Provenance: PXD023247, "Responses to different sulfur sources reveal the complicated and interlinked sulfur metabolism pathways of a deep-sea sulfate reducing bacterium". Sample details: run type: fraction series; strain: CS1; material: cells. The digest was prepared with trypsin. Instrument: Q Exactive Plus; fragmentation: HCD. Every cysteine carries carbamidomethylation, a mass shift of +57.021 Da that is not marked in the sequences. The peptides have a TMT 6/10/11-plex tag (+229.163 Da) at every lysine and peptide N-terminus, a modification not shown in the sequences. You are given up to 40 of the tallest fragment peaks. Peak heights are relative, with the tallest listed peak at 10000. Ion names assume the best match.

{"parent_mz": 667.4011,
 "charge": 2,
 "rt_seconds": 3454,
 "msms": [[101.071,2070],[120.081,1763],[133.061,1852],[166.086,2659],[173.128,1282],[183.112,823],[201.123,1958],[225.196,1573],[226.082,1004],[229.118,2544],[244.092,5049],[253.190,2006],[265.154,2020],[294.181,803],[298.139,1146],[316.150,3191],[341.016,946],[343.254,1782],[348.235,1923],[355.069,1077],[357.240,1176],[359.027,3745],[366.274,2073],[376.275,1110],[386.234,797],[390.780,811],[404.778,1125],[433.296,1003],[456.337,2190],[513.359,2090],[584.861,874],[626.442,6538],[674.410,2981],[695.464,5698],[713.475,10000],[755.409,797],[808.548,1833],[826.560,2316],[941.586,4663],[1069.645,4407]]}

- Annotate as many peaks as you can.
  b5 at 713.48, b4 at 626.44, b5-H2O at 695.46, int(DQ) at 244.09, b7 at 941.59, b8 at 1069.65, int(SID) at 316.15, y1 at 166.09, int(ID) at 229.12, b6 at 826.56, b2 at 456.34, b3 at 513.36, imm(Q) at 101.07, y2 at 265.15, int(LS) at 201.12, b6-H2O at 808.55, b1 at 343.25, imm(F) at 120.08, int(LS-CO) at 173.13, int(SID-H2O) at 298.14, int(LS-H2O) at 183.11

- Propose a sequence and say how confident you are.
  * LIGLSIDQVF (confident)

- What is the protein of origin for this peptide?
  Peroxiredoxin (DQK91_00535, A0A6P1ZPG7), residues 70 to 79.

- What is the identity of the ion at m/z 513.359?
  m/z 513.359 represents b3, namely the first 3 residues (LIG), charge 1+.